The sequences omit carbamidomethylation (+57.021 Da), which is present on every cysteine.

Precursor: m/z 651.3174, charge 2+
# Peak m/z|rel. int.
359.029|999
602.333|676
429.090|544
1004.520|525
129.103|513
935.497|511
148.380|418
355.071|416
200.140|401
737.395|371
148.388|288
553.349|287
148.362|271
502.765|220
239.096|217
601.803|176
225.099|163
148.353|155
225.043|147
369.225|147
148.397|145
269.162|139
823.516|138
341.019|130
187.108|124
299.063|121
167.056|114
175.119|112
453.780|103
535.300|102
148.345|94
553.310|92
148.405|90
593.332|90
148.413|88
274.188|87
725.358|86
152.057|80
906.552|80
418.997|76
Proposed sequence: AKS(+79.97)PTPSPSPPR
Posterior probability: 99%
Calculated monoisotopic mass: 1300.6177 Da; Precursor mass error: +2.0 ppm; Bonds covered: 6 of 11; Measured neutral mass: 1300.620 Da; Residues the ladder does not order: A1-K2, P4-T5, P6-S7, P8-S9
Peak assignments: 175.12 (y(1)); 200.14 (b(2)); 269.16 (b(3)-H3PO4); 369.23 (y(3)); 502.77 (y(10)-H3PO4^2); 535.30 (y(5)-H2O); 553.31 (y(5)); 602.33 (p-H3PO4^2); 737.40 (y(7)); 935.50 (y(9)); 1004.52 (y(10)-H3PO4)

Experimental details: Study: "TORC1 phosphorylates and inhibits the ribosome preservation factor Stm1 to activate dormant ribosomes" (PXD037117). Species in the dataset: Saccharomyces cerevisiae and Homo sapiens. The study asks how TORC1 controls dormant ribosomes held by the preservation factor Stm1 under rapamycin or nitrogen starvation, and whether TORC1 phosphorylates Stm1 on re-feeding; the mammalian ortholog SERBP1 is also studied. Sample conditions: extract: phosphopeptides (Fe(III)-IMAC enrichment). The instrument in this experiment was Orbitrap Fusion Lumos.